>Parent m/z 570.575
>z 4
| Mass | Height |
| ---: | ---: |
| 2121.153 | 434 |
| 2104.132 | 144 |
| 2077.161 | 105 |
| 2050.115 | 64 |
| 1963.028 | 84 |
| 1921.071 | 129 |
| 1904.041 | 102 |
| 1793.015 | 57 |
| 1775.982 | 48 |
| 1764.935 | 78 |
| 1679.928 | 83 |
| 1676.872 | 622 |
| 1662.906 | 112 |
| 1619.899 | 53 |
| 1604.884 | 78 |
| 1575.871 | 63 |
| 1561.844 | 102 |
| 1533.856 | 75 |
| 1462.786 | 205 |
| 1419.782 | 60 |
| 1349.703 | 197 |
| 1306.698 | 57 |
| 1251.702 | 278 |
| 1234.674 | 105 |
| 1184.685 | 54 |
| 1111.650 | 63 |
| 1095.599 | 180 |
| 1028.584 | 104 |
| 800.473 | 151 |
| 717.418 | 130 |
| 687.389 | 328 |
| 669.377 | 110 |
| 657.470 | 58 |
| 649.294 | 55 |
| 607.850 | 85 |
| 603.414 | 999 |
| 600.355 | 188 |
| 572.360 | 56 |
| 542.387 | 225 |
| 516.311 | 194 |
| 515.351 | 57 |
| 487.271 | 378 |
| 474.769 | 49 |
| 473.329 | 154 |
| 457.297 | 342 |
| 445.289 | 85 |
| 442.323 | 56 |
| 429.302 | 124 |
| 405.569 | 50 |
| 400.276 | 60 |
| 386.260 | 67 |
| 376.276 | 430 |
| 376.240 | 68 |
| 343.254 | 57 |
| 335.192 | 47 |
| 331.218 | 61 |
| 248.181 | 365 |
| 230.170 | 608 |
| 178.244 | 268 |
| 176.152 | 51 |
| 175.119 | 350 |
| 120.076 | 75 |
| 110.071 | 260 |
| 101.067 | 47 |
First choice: [TMT6plex]-EQLSLLDRFTEDAK[TMT6plex]R
Reliability: very strong
Chemical formula: C94[13C]8H169N25[15N]2O31; Calculated mass: 2278.2687 Da; Intensity explained: 57%; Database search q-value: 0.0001; Species: Homo sapiens; Order not fixed by the main ion series: L6-D7, T10-E11, A13-K14
Fragment assignments:
y1: 175.119
tag ion: 230.170
a1: 331.218
internal AK[TMT6plex]: 429.302
y6^2: 474.769
b2: 487.271
y2-NH3: 515.351
a3: 572.360
b3: 600.355
y3: 603.414
b4-H2O: 669.377
b4: 687.389
b5: 800.473
b7: 1028.584
y7: 1095.599
b8: 1184.685
y8-NH3: 1234.674
y8: 1251.702
y9-NH3: 1349.703
y10-NH3: 1462.786
a11: 1533.856
b11: 1561.844
y11-NH3: 1575.871
y12-NH3: 1662.906
b12: 1676.872
y12: 1679.928
y13-NH3: 1775.982
y13: 1793.015
y14-NH3: 1904.041
y14: 1921.071

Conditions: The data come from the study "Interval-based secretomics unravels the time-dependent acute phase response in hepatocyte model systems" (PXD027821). Sampled organism(s): Homo sapiens. Experimental condition: material: secretome (cell culture supernatant). Protein cleavage by trypsin. Instrument for these spectra: Q Exactive.